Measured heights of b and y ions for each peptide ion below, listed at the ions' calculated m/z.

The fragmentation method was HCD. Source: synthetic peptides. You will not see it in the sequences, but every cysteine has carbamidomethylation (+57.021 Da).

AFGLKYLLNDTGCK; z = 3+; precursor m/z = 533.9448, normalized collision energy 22
147.113: 10 "y1",
219.113: 204 "b2",
276.134: 34 "b3",
347.645: 75 "y6++",
364.165: 42 "y3",
389.218: 18 "b4",
397.234: 23 "b7++",
404.187: 45 "y7++",
453.776: 32 "b8++",
460.729: 4 "y8++",
465.213: 85 "y4",
510.797: 16 "b9++",
568.311: 25 "b10++",
580.240: 91 "y5",
606.308: 72 "y10++",
618.835: 12 "b11++",
662.850: 40 "y11++",
680.377: 26 "b6",
691.361: 1000 "y12++",
694.282: 222 "y6",
764.895: 51 "y13++",
793.461: 134 "b7",
807.367: 32 "y7",
906.545: 46 "b8",
920.451: 7 "y8",
1083.514: 13 "y9"

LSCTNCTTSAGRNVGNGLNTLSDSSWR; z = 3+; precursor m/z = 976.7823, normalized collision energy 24
175.119: 187 "y1",
201.123: 122 "b2",
535.262: 290 "y4",
576.245: 172 "b5",
650.289: 191 "y5",
737.321: 688 "y6",
761.840: 204 "b14++",
790.351: 134 "b15++",
850.405: 445 "y7",
916.954: 804 "y17++",
932.425: 185 "b18++",
951.453: 525 "y8",
952.472: 807 "y18++",
989.447: 178 "b19++",
995.988: 915 "y19++",
1039.971: 131 "b20++",
1046.512: 917 "y20++",
1065.496: 810 "y9",
1096.513: 174 "b21++",
1097.036: 889 "y21++",
1177.051: 1000 "y22++",
1234.073: 936 "y23++",
1235.601: 199 "y11",
1284.574: 882 "b25++",
1284.596: 882 "y24++",
1364.612: 240 "y25++",
1406.666: 398 "y13",
1408.128: 297 "y26++"

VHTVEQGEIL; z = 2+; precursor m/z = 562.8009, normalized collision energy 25
132.102: 149 "y1",
237.135: 21 "b2",
245.186: 269 "y2",
338.182: 15 "b3",
347.680: 14 "b6++",
374.229: 5 "y3",
376.190: 40 "b7++",
431.250: 7 "y4",
437.251: 26 "b4",
440.712: 240 "b8++",
497.254: 43 "b9++",
559.309: 12 "y5",
566.293: 62 "b5",
688.351: 5 "y6",
694.352: 112 "b6",
751.373: 81 "b7",
787.420: 1 "y7",
880.416: 1000 "b8",
993.500: 221 "b9"

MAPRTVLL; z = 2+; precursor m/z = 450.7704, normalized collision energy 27
132.102: 246 "y1",
203.085: 239 "b2",
245.186: 134 "y2",
279.147: 4 "b5++",
328.681: 67 "b6++",
349.732: 218 "y6++",
385.223: 23 "b7++",
456.239: 8 "b4",
557.286: 28 "b5",
601.403: 18 "y5",
656.355: 368 "b6",
698.456: 1000 "y6",
769.439: 367 "b7"

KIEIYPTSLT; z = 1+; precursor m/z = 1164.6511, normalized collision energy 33
233.150: 25 "y2",
242.186: 102 "b2",
320.182: 32 "y3",
371.229: 403 "b3",
421.229: 36 "y4",
484.313: 357 "b4",
518.282: 825 "y5",
647.376: 1000 "b5",
681.345: 563 "y6",
744.429: 69 "b6",
845.477: 81 "b7",
932.509: 145 "b8",
1045.593: 219 "b9"

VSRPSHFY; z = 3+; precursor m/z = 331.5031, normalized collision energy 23
172.108: 2 "b3++",
182.081: 28 "y1",
187.108: 2 "b2",
325.650: 4 "y5++",
329.150: 85 "y2",
332.680: 27 "b6++",
403.701: 23 "y6++",
406.214: 7 "b7++",
447.217: 1000 "y7++",
466.208: 4 "y3",
527.294: 7 "b5",
553.241: 2 "y4",
650.293: 20 "y5",
664.353: 20 "b6"

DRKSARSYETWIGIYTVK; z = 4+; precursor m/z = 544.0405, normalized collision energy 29
147.113: 75 "y1",
246.181: 32 "y2",
255.650: 9 "y4++",
312.192: 14 "y5++",
340.703: 9 "y6++",
347.229: 55 "y3",
397.245: 56 "y7++",
398.867: 24 "b10+++",
460.893: 92 "b11+++",
510.292: 167 "y4",
517.595: 9 "b13+++",
547.273: 111 "b9++",
597.797: 402 "b10++",
623.376: 51 "y5",
676.350: 12 "b17+++",
680.398: 734 "y6",
690.836: 1000 "b11++",
747.378: 79 "b12++",
775.889: 106 "b13++",
793.482: 132 "y7"

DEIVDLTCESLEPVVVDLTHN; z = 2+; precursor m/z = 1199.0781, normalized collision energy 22
245.077: 48 "b2",
270.120: 44 "y2",
358.161: 169 "b3",
371.167: 41 "y3",
457.229: 101 "b4",
484.251: 40 "y4",
572.256: 141 "b5",
599.278: 279 "y5",
685.340: 202 "b6",
698.347: 276 "y6",
786.388: 212 "b7",
797.415: 170 "y7",
913.454: 26 "y16++",
946.419: 47 "b8",
970.967: 43 "y17++",
993.536: 1000 "y9",
1020.501: 73 "y18++",
1075.461: 152 "b9",
1077.043: 28 "y19++",
1122.579: 402 "y10",
1133.051: 25 "b20++",
1162.493: 105 "b10",
1235.663: 104 "y11",
1275.577: 74 "b11",
1322.695: 167 "y12",
1404.620: 236 "b12",
1451.738: 53 "y13",
1611.768: 30 "y14"

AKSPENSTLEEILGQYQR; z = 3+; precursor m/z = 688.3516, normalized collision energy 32
175.119: 77 "y1",
200.139: 67 "b2",
287.171: 19 "b3",
297.653: 6 "y4++",
303.178: 36 "y2",
382.706: 38 "y6++",
408.198: 5 "b8++",
439.248: 10 "y7++",
464.740: 8 "b9++",
466.241: 111 "y3",
513.267: 16 "b5",
529.262: 19 "b10++",
568.291: 4 "y9++",
593.783: 54 "b11++",
594.299: 126 "y4",
627.310: 24 "b6",
650.325: 11 "b12++",
651.321: 1000 "y5",
706.867: 3 "b13++",
714.342: 11 "b7",
764.405: 484 "y6",
815.389: 35 "b8",
877.489: 95 "y7",
928.473: 46 "b9",
996.505: 7 "y17++",
1006.532: 71 "y8",
1057.516: 56 "b10",
1135.574: 49 "y9",
1186.559: 181 "b11",
1248.658: 12 "y10",
1299.643: 58 "b12",
1412.727: 5 "b13",
1436.738: 4 "y12"

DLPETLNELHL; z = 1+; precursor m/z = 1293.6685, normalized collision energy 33
229.118: 27 "b2",
269.161: 1000 "y2",
326.171: 55 "b3",
382.245: 233 "y3",
455.214: 57 "b4",
511.287: 200 "y4",
556.261: 199 "b5",
625.330: 361 "y5",
669.345: 131 "b6",
738.414: 164 "y6",
783.388: 93 "b7",
839.462: 166 "y7",
912.431: 479 "b8",
1025.515: 154 "b9",
1065.557: 409 "y9",
1162.574: 215 "b10",
1178.642: 141 "y10"

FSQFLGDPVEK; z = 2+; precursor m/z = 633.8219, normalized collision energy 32
147.113: 60 "y1",
235.108: 91 "b2",
276.155: 145 "y2",
363.166: 199 "b3",
375.224: 25 "y3",
379.208: 22 "y7++",
472.277: 1000 "y4",
510.235: 71 "b4",
516.772: 5 "y9++",
560.288: 6 "y10++",
587.304: 73 "y5",
623.319: 12 "b5",
644.325: 543 "y6",
757.409: 406 "y7",
795.367: 5 "b7",
904.477: 375 "y8",
1032.536: 43 "y9",
1119.568: 57 "y10"

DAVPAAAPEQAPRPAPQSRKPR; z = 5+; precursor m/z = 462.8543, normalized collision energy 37
175.119: 103 "y1",
187.071: 154 "b2",
215.138: 18 "y5+++",
272.172: 34 "y2",
322.204: 17 "y5++",
383.193: 25 "b4",
400.267: 23 "y3",
430.590: 45 "y11+++",
434.759: 30 "y7++",
454.230: 66 "b5",
496.955: 247 "y13+++",
518.804: 76 "y9++",
525.267: 73 "b6",
539.969: 447 "y14+++",
572.320: 1000 "y15+++",
595.999: 196 "y16+++",
619.678: 84 "y17+++",
645.381: 37 "y11++",
680.900: 24 "y12++",
732.410: 33 "y21+++",
744.929: 52 "y13++"

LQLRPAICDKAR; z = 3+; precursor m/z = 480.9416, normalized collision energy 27
175.119: 27 "y1",
187.629: 15 "y3++",
242.150: 138 "b2",
245.143: 10 "y4++",
246.156: 21 "y2",
256.171: 14 "b4++",
304.698: 5 "b5++",
325.158: 72 "y5++",
340.216: 37 "b6++",
355.234: 7 "b3",
374.251: 87 "y3",
381.700: 23 "y6++",
396.758: 26 "b7++",
465.745: 32 "y8++",
476.773: 10 "b8++",
489.278: 100 "y4",
511.335: 18 "b4",
534.287: 3 "b9++",
543.795: 98 "y9++",
600.338: 1000 "y10++",
633.853: 7 "b11++",
649.309: 166 "y5",
664.367: 583 "y11++",
679.425: 118 "b6",
762.393: 15 "y6",
792.509: 48 "b7",
833.430: 5 "y7",
930.483: 30 "y8",
952.540: 5 "b8",
1067.567: 10 "b9"

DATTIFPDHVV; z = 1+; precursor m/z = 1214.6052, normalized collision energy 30
187.071: 50 "b2",
354.214: 367 "y3",
389.167: 130 "b4",
502.251: 142 "b5",
566.293: 1000 "y5",
713.362: 464 "y6",
826.446: 59 "y7",
998.458: 457 "b9",
1097.526: 208 "b10",
1099.578: 64 "y10"